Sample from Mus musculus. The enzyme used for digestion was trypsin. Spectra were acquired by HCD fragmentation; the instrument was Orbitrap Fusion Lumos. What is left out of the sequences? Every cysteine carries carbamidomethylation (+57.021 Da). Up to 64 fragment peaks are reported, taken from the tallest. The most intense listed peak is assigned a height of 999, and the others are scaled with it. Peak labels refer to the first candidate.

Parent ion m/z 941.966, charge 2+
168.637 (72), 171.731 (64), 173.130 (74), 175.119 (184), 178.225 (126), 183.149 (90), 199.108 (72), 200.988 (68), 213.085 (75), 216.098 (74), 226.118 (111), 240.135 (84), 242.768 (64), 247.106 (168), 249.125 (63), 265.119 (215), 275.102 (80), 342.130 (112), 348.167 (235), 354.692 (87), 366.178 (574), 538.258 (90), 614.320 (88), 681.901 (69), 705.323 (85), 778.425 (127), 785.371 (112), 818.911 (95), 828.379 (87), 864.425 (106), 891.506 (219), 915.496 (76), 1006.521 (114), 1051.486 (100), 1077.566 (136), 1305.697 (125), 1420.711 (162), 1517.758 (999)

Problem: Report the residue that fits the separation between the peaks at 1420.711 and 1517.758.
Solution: Peak-to-peak difference 97.047; matches proline (P), residue mass 97.053.

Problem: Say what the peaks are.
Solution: 175.119 is y1 +R, 778.425 is y6, 891.506 is y7 +L, 1006.521 is y8 +D, 1077.566 is y9 +A, 1305.697 is y11 +EV, 1420.711 is y12 +D, 1517.758 is y13 +P, 366.178 is b3 +DLH, 614.320 is y5-17, 818.911 is y14-18^2, 348.167 is b3-18, 213.085 is internal PD, 342.130 is internal PDE

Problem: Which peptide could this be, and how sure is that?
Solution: DLHPDEVADLFQVTQR (0.99)